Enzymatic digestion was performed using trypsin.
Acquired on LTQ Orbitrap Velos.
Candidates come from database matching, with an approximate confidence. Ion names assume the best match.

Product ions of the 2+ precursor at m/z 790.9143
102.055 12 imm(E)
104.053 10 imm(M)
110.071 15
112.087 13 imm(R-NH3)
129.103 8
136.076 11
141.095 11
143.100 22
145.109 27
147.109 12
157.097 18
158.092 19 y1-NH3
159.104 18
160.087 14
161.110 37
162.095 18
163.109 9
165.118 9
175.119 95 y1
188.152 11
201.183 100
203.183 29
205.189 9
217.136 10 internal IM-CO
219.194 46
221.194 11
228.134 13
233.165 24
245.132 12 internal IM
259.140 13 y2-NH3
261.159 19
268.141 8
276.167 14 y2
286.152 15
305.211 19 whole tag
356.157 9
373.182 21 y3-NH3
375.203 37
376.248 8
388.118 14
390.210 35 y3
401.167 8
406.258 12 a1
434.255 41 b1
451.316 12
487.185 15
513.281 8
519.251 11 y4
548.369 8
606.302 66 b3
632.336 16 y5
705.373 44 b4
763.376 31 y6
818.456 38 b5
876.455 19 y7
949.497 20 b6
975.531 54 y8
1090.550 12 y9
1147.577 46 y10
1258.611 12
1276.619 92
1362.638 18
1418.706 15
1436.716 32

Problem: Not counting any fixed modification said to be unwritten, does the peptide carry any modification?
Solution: Modified: yes (an iTRAQ 8-plex tag on the N-terminus).

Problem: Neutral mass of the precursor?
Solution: 1579.814 Da, found by subtracting 1.00728 from the m/z and multiplying the difference by 2.

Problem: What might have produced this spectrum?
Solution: [iTRAQ8plex]-EGDVIMLENTR
Confidence: almost certain, 99%

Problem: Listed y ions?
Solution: y1, y2, y3, y4, y5, y6, y7, y8, y9 and y10.